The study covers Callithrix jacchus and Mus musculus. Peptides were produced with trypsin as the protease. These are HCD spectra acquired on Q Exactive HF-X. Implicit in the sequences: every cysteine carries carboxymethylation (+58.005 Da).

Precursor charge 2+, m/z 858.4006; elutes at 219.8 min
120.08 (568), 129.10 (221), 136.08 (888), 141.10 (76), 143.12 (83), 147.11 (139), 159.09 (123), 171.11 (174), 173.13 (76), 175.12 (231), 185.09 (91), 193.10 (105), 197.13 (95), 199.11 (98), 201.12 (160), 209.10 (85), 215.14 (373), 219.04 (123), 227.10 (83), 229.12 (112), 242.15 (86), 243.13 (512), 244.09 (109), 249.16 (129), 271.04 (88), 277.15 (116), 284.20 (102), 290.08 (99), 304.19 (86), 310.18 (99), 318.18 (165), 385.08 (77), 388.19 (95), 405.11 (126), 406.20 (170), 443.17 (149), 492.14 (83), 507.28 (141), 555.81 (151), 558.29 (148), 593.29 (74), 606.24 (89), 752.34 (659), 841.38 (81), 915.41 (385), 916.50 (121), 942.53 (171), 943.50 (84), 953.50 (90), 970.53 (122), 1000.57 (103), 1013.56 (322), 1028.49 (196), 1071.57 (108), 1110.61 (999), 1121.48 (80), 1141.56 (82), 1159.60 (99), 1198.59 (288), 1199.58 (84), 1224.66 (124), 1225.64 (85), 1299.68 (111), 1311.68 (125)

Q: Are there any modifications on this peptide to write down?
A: Modifications to report: none.

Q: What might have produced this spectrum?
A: CGADSNPPPLLTWMR
Chance of being right: 99%

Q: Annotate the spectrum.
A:
ion	m/z
y(1)	175.12
y(4)	593.29
y(7)	916.50
y(8)	1013.56
y(8)++	507.28
y(9)	1110.61
y(9)++	555.81
y(10)	1224.66
y(11)	1311.68
b(2)	219.04
b(3)	290.08
b(4)	405.11
b(5)	492.14
internal-GAD	244.09
imm W	159.09

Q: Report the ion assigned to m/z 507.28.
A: At m/z 507.28: y(8)++, corresponding to the last 8 residues (PPLLTWMR), charge 2+.